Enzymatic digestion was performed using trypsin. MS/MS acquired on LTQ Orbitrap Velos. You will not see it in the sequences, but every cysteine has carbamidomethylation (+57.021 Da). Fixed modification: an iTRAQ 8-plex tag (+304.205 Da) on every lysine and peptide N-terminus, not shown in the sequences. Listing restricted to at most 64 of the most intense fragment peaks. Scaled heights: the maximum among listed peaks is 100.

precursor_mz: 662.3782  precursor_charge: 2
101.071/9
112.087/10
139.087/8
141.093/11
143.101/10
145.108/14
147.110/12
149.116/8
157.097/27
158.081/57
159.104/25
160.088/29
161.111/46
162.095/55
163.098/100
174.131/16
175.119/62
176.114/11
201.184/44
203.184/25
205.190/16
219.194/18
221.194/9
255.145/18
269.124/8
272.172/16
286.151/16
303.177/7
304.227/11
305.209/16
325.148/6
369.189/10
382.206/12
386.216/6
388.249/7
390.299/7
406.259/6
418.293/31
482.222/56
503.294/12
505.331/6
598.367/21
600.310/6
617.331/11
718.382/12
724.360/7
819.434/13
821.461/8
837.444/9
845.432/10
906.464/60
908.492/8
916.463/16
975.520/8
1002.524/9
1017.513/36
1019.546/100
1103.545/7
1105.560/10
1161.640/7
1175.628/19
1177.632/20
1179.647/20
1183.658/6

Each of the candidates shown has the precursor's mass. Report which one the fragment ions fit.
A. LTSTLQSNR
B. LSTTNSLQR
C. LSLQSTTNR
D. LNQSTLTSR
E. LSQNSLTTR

Select B (LSTTNSLQR).

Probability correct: 0.99
Ion assignments:
m/z 101.071: imm. Q
m/z 112.087: imm. R-NH3
m/z 175.119: y1+
m/z 286.151: y2-NH3+
m/z 303.177: y2+
m/z 390.299: a1+
m/z 418.293: b1+
m/z 503.294: y4+
m/z 505.331: b2+
m/z 600.310: y5-NH3+
m/z 617.331: y5+
m/z 718.382: y6+
m/z 819.434: y7+
m/z 821.461: b5+
m/z 906.464: y8+
m/z 908.492: b6+